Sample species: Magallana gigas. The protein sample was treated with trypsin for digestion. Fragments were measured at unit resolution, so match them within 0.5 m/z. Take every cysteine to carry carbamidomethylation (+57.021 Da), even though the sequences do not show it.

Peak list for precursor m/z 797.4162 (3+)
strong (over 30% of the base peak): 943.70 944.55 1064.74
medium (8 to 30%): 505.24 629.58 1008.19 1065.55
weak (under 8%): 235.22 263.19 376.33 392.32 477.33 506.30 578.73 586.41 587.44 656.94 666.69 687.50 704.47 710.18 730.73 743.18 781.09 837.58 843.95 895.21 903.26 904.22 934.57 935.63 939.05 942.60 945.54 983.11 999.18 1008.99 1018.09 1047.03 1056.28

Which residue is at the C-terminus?
Arginine, symbol R.

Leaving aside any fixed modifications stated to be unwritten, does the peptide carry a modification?
The answer is no.

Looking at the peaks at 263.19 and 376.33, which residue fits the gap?
The match is leucine or isoleucine (L/I): gap 113.14, residue mass 113.08.

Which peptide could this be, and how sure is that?
YVLEPDLTFRPDGSLTSGPVAR (prob. 99%)

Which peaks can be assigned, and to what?
a(2) (235.22), b(2) (263.19), b(3) (376.33), a(4) (477.33), b(4) (505.24), b(4)+i (506.30), y(18)³⁺ (629.58), y(20)³⁺ (710.18), y(14)²⁺ (730.73), y(15)²⁺ (781.09), y(16)²⁺ (837.58), y(18)²⁺ (943.70), y(10) (944.55), y(10)+i (945.54), y(19)-H2O²⁺ (999.18), y(19)²⁺ (1008.19), y(20)²⁺ (1064.74)

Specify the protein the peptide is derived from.
UDP-glucose:glycoprotein glucosyltransferase 1 (A0A8W8IXA6), residues 1020 to 1041; the same sequence is also encoded elsewhere (other genes: 1).

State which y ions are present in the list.
y10, y14, y15, y16, y18, y19 and y20.

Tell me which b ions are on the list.
b2, b3 and b4.